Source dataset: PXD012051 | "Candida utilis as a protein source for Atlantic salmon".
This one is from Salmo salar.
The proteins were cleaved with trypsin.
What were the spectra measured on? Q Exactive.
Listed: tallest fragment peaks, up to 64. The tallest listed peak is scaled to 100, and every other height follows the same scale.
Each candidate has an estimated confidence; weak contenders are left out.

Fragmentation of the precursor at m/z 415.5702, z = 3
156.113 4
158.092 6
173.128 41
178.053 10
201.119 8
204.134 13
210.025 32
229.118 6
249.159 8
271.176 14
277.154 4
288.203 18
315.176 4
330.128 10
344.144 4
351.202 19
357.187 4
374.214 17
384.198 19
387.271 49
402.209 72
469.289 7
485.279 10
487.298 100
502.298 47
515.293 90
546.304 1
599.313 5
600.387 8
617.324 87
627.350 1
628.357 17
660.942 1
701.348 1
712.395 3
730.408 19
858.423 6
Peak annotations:
| m/z | ion |
|---|---|
| 158.092 | b3++ |
| 229.118 | internal LD |
| 271.176 | y2-NH3 |
| 288.203 | y2 |
| 315.176 | b3 |
| 330.128 | internal DDV |
| 344.144 | internal LDD |
| 374.214 | a4 |
| 384.198 | b4-H2O |
| 387.271 | y3 |
| 402.209 | b4 |
| 487.298 | a5 |
| 502.298 | y4 |
| 515.293 | b5 |
| 599.313 | y5-H2O |
| 617.324 | y5 |
| 712.395 | y6-H2O |
| 730.408 | y6 |
| 858.423 | b8 |
Assignment: RSASILDDVLR
Chance of being right: 99%
Runners-up: nothing close
PTMs: none | Formula: C52H93N17O18 | Calculated mass: 1243.6884 Da | Cleavages seen: 7 of 10 | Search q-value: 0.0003 | From protein: Fibrinogen gamma chain (fgg, A0A1S3RF10) | Residues: 104-114 | Taxon: Salmo salar | Residues whose order the peaks leave open: R1-A3, L10-R11